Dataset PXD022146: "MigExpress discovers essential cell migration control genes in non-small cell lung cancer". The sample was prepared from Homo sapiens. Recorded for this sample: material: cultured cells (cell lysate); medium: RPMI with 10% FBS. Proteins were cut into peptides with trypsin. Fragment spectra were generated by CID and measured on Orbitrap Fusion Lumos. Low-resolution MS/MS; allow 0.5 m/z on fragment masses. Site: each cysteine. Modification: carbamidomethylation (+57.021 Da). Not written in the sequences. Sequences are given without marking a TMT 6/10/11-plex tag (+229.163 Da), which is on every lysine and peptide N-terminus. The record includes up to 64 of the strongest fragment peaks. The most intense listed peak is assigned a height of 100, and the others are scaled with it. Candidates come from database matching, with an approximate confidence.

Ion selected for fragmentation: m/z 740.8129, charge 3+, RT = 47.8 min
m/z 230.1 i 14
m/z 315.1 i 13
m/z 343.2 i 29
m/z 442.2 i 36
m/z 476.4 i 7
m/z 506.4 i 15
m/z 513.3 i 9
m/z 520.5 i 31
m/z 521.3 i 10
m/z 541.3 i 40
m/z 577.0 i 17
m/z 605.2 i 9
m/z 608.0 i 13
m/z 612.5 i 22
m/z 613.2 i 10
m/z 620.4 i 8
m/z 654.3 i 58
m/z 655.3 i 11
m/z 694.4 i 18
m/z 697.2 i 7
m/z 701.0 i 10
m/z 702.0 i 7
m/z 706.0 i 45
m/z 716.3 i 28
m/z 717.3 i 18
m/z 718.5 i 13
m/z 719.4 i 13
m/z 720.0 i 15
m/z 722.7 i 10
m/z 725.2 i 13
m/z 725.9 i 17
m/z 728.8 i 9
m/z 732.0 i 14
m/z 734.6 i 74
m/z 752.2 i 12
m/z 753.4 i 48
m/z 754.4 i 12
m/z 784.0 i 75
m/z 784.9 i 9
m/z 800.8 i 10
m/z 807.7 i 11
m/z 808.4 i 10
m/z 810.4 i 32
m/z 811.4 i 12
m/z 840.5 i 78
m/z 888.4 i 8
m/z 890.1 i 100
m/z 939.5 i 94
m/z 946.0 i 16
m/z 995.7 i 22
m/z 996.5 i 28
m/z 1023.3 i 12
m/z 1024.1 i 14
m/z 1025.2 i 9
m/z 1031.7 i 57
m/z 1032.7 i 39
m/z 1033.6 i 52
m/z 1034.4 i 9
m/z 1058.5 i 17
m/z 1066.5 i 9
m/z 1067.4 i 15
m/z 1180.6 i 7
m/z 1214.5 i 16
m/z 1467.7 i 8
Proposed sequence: LVVLVGPVGVGLNELKR
Est. probability: 99%
Lower-ranked matches: none found
Monoisotopic mass: 2219.4135 Da | Precursor mass error: +1.5 ppm | Intensity explained: 56% | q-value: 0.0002 | Species: Homo sapiens | Neutral mass: 2219.417 Da | Order not shown by the fragments: P7-V8, G9-V10, G11-L12, N13-K16
Marked peaks:
| m/z | ion |
|---|---|
| 888.4 | y5 |
| 1058.5 | y7 |
| 1214.5 | y9 |
| 608.0 | y9++ |
| 706.0 | y11++ |
| 1467.7 | y12 |
| 734.6 | y12++ |
| 784.0 | y13++ |
| 840.5 | y14++ |
| 890.1 | y15++ |
| 939.5 | y16++ |
| 343.2 | b1 |
| 442.2 | b2 |
| 541.3 | b3 |
| 654.3 | b4 |
| 753.4 | b5 |
| 810.4 | b6 |
| 1024.1 | b16++ |
| 315.1 | a1 |
| 513.3 | a3 |
| 655.3 | b4 isotope |
| 754.4 | b5 isotope |
| 811.4 | b6 isotope |